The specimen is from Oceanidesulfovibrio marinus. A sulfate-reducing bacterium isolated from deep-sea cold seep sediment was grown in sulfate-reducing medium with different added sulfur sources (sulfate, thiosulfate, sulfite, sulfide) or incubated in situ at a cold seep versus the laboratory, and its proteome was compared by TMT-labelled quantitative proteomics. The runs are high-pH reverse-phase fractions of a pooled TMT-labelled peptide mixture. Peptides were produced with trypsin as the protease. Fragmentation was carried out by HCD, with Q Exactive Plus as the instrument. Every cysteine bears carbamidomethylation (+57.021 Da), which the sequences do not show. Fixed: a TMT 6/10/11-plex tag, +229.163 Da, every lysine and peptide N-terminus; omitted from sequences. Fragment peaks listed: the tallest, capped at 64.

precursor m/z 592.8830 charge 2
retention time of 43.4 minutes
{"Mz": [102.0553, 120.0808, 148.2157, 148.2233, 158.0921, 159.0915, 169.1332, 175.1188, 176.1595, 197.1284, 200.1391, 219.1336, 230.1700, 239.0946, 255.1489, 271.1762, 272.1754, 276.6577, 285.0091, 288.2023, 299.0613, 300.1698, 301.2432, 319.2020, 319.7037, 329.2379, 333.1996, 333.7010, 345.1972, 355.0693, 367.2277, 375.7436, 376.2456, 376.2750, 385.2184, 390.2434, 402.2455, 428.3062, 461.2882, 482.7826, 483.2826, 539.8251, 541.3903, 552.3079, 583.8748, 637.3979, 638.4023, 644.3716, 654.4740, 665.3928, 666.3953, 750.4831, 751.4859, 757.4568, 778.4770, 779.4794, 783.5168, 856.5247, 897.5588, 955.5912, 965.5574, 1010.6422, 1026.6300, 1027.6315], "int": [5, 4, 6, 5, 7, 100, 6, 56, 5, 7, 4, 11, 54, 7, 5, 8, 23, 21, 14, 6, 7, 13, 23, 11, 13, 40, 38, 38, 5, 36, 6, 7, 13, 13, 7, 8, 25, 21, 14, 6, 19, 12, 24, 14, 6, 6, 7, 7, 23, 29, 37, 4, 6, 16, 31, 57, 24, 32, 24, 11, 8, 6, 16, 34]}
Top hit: VVLLENIR
Est. probability: 99%
Runners-up: -
From protein: Phosphoglycerate kinase (pgk, A0A6P1ZLI5)
Order taken from the database: none
Labelled peaks:
102.0553	Imm-E
158.0921	y1-NH3
175.1188	y1
230.1700	cleaved tag
271.1762	y2-NH3
288.2023	y2
301.2432	a1
329.2379	b1
385.2184	y3-NH3
402.2455	y3
428.3062	b2
541.3903	b3
583.8748	prec-H2O++
644.3716	y5
654.4740	b4
757.4568	y6
783.5168	b5
856.5247	y7
897.5588	b6
1010.6422	b7